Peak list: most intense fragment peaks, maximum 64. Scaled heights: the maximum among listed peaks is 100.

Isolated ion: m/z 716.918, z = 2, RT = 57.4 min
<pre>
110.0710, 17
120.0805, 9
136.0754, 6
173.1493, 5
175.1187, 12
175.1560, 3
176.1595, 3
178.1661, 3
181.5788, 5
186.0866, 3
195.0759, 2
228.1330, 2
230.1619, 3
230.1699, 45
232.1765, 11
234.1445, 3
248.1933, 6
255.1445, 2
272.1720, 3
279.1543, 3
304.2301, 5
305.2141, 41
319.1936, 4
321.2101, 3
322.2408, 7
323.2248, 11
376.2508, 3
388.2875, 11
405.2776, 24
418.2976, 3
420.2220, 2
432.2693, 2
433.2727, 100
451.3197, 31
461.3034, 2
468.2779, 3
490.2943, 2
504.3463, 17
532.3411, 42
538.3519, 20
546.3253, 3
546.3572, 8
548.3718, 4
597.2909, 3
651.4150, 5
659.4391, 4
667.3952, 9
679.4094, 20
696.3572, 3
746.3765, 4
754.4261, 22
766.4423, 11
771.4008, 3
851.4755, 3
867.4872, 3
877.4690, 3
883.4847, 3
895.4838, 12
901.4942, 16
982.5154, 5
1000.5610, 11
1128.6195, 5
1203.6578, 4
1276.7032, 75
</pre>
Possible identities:
* [TMTpro]-QVFSESK[TMTpro]: 99%
Formula: C52[13C]14H107N11[15N]4O19
Calculated monoisotopic mass: 1431.8219 Da
Backbone bonds with an ion: 6 of 6
From protein: X-ray repair cross-complementing protein 5 (Xrcc5, P27641)
Position in protein: 45-51
Organism: Mus musculus
Precursor neutral mass: 1431.821 Da
Explained peaks: 433.2727 b1 | 532.3411 b2 | 305.2141 tag ion | 451.3197 y1 | 405.2776 a1 | 754.4261 y4 | 679.4094 b3 | 538.3519 y2 | 504.3463 a2 | 901.4942 y5 | 895.4838 b5 | 766.4423 b4 | 1000.5610 y6 | 120.0805 imm. F | 667.3952 y3 | 651.4150 a3 | 982.5154 b6 | 867.4872 a5 | 877.4690 b5-H2O | 883.4847 y5-H2O

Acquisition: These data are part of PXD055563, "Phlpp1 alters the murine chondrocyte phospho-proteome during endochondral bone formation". The origin of the sample is Mus musculus. Sample details: material: chondrocytes; extract: total protein (unenriched); fraction: 08. Protein digestion was performed with trypsin. Acquisition was done on Orbitrap Fusion Lumos.